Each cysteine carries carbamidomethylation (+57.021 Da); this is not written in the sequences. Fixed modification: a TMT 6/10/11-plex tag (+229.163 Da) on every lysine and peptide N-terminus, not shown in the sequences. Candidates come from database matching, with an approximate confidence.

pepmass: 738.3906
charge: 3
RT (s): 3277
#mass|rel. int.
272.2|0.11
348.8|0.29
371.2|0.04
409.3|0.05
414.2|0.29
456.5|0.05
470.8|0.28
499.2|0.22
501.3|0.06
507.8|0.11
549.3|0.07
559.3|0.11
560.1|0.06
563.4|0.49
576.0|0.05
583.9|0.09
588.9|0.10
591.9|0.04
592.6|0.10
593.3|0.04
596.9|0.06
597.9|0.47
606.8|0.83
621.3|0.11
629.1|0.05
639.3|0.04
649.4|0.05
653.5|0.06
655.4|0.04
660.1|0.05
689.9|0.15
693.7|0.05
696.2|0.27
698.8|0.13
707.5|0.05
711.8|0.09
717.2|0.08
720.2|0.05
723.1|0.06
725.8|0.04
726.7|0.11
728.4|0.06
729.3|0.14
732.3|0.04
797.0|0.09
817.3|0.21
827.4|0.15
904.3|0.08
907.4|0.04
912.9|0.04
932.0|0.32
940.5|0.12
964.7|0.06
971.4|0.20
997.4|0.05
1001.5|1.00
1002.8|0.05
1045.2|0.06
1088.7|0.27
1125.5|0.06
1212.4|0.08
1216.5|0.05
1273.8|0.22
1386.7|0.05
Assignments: y2+ at 272.2, y3+ at 371.2, y5+ at 621.3, y6+ at 720.2, y7+ at 817.3, y7++ at 409.3, y8+ at 904.3, y9+ at 1001.5, y9++ at 501.3, y10+ at 1088.7, y11+ at 1216.5, y12+ at 1273.8, y13+ at 1386.7, y13++ at 693.7, b3+ at 559.3, b4+ at 696.2, b4++ at 348.8, b5+ at 827.4, b5++ at 414.2, b6+ at 940.5, b6++ at 470.8, b7+ at 997.4, b7++ at 499.2, b8+ at 1125.5, b8++ at 563.4, b9+ at 1212.4, b9++ at 606.8, b10++ at 655.4, b11++ at 698.8, b13++ at 797.0, b16++ at 971.4, b9-H2O++ at 597.9, b11-H2O++ at 689.9, b15-H2O++ at 912.9
Best hit: SLEHMLGQSPSPVSYVPR - high, 99%
Modifications: only the fixed ones; Theoretical neutral mass: 2212.1513 Da; Error: -0.6 ppm; Share of listed intensity explained: 75%; Residues the ladder does not order: S1-E3, S14-Y15, P17-R18

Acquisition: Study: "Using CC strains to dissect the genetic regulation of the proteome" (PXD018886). The sample analysed here came from Mus musculus. Experimental condition: material: liver; strain: Collaborative Cross inbred strains (mixed); mixed: 10 Collaborative Cross mice of both sexes plus pooled reference channel. Digest: trypsin. Recorded with CID fragmentation (instrument: Orbitrap Fusion Lumos). MS2 resolution: low (0.5 m/z tolerance).